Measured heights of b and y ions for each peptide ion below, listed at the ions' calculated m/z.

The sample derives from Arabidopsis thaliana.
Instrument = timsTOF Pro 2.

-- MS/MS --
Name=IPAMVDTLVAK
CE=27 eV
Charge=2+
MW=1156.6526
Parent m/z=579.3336
mass	height [%]	assignment
841.449	100	b8
745.445	93	y7
947.523	82	y9
531.350	80	y5
1011.554	69	b10
646.377	59	y6
876.486	53	y8
940.517	37	b9
1044.576	23	y10

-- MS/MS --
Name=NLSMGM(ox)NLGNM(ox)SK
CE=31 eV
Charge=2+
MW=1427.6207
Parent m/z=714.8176
mass	height [%]	assignment
228.134	100	b2
552.245	100	y5
381.180	80	y3
1201.501	73	y11
665.329	70	y6
1114.469	70	y10
503.228	58	b5
495.223	57	y4
315.166	55	b3
779.372	48	y7
764.307	46	b7
877.391	44	b8
650.264	41	b6
983.428	38	y9
1282.522	22	b12
926.407	15	y8

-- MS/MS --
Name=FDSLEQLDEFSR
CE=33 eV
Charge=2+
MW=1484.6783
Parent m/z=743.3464
mass	height [%]	assignment
262.151	100	y2
350.135	96	b3
653.289	89	y5
1223.590	80	y10
409.219	80	y3
894.432	80	y7
1023.474	75	y8
538.262	71	y4
592.261	69	b5
1224.542	66	b10
1338.617	66	y11
766.373	63	y6
463.219	56	b4
948.431	42	b8
833.404	38	b7
263.103	36	b2
1077.474	35	b9
1136.558	33	y9
720.320	17	b6

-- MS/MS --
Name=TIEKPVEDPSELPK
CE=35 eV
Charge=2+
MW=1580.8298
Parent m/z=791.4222
mass	height [%]	assignment
785.404	100	y7
670.377	86	y6
914.447	81	y8
1338.679	52	b12
912.467	46	b8
1110.568	28	y10
1225.595	6	b11

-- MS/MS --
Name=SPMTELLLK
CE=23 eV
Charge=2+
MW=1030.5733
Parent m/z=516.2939
mass	height [%]	assignment
615.408	100	y5
659.307	73	b6
417.180	51	b4
716.455	49	y6
847.496	41	y7
885.475	27	b8

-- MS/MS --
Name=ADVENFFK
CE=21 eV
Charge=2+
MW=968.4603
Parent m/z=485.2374
mass	height [%]	assignment
684.335	100	y5
898.430	79	y7
555.293	58	y4
823.362	48	b7
783.404	45	y6

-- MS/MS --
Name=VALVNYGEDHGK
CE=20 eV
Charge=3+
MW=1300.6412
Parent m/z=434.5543
mass	height [%]	assignment
509.733	100	y9++
642.284	87	y6
601.794	80	y11++
1018.459	74	y9
497.308	62	b5
566.275	60	y10++
341.193	60	y3
585.263	38	y5
919.390	37	y8
805.348	31	y7

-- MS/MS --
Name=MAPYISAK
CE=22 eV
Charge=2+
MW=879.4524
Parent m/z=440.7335
mass	height [%]	assignment
678.382	100	y6
749.419	85	y7
305.182	76	y3
581.329	68	y5
418.266	45	y4

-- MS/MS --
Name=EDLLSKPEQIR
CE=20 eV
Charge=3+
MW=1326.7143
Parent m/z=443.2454
mass	height [%]	assignment
542.330	100	y9++
485.788	74	y8++
642.357	72	y5
385.730	72	y6++
416.262	71	y3
545.304	61	y4
599.843	60	y10++
429.246	54	y7++
770.452	28	y6
857.484	24	y7

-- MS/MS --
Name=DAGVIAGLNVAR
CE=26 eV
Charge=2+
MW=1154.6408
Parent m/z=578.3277
mass	height [%]	assignment
969.584	100	y10
456.245	89	b5
813.494	74	y8
700.410	69	y7
629.373	68	y6

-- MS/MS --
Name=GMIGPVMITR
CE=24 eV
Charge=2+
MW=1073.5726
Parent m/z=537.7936
mass	height [%]	assignment
773.434	100	y7
716.412	69	y6
619.360	48	y5
520.291	34	y4
359.175	20	b4
886.518	20	y8

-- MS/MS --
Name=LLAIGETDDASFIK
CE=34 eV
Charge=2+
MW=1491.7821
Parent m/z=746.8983
mass	height [%]	assignment
298.213	100	b3
1082.500	65	y10
494.297	65	y4
411.297	57	b4
1195.584	53	y11
407.265	50	y3
597.361	44	b6
565.334	38	y5
227.175	37	b2
795.388	36	y7
1025.479	35	y9
1086.531	34	b11
896.436	32	y8
1266.621	30	y12

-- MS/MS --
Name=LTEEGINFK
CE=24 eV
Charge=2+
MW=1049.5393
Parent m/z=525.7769
mass	height [%]	assignment
215.139	100	b2
578.330	91	y5
408.224	76	y3
937.463	49	y8
836.415	41	y7
707.372	40	y6

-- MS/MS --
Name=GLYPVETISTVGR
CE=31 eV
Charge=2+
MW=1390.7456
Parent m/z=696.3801
mass	height [%]	assignment
530.297	100	b5
733.420	98	y7
659.340	75	b6
632.373	74	y6
1221.647	58	y11
1058.584	57	y10
432.257	54	y4
862.463	53	y8
431.229	51	b4
961.531	46	y9
519.289	37	y5